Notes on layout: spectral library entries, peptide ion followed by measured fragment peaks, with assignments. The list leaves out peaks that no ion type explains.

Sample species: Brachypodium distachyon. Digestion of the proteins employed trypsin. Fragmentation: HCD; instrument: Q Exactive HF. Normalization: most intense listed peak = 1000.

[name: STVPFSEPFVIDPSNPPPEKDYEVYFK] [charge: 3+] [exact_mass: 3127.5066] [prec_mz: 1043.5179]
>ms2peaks
(120.08 356) <immonium F>
(129.10 604) <y1-H2O+>
(130.09 172) <y1-NH3+>
(136.08 198) <immonium Y>
(147.11 273) <y1+>
(171.08 400) <b2-H2O+>
(189.09 436) <b2+>
(270.14 586) <b3-H2O+>
(294.18 321) <y2+>
(299.14 211) <internal-PSN>
(314.15 255) <internal-PFS-H2O>
(332.16 418) <internal-PFS>
(344.20 438) <internal-VPF>
(461.20 1000) <internal-PFSE>
(556.31 159) <y4+>
(572.31 735) <internal-PFVID>
(707.85 168) <y11++>
(756.38 552) <y12++>
(804.39 212) <y13-H2O++>
(848.42 185) <y6+>
(905.44 715) <y15++>
(963.46 203) <y7+>
(1191.10 694) <y20++>
(1299.14 191) <y22++>
(1317.64 209) <y10+>
(1414.69 378) <y11+>
(1511.75 776) <y12+>
(1809.89 502) <y15+>
Est. probability: 0.99

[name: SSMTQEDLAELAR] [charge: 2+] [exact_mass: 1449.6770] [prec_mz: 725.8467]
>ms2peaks
(147.08 117) <a2+>
(158.09 123) <y1-NH3+>
(175.07 314) <b2+>
(175.12 668) <y1+>
(205.10 157) <internal-MT-CO>
(215.08 133) <internal-MT-H2O>
(215.14 320) <internal-EL-CO>
(225.12 78) <internal-EL-H2O>
(230.11 350) <internal-TQ>
(233.10 250) <internal-MT>
(243.14 139) <internal-EL>
(246.16 227) <y2+>
(288.10 441) <b3-H2O+>
(306.11 117) <b3+>
(359.24 308) <y3+>
(361.15 95) <internal-MTQ>
(389.15 190) <b4-H2O+>
(407.16 205) <b4+>
(488.28 393) <y4+>
(513.76 100) <y9-H2O++>
(517.21 88) <b5-H2O+>
(559.32 553) <y5+>
(672.40 457) <y6+>
(787.43 719) <y7+>
(916.47 1000) <y8+>
(1027.51 254) <y9-NH3+>
(1044.53 617) <y9+>
(1145.58 714) <y10+>
Est. probability: 0.99

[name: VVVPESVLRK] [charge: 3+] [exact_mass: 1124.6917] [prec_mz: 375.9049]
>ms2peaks
(112.09 67) <immonium R-NH3>
(129.10 694) <y1-H2O+>
(130.09 85) <y1-NH3+>
(147.11 189) <y1+>
(171.15 1000) <a2+>
(199.14 386) <b2+>
(314.14 74) <internal-PES>
(405.75 59) <y7-H2O++>
(414.75 510) <y7++>
(416.30 90) <y3+>
(464.29 93) <y8++>
(602.40 447) <y5+>
(731.44 350) <y6+>
(828.49 254) <y7+>
Est. probability: 0.99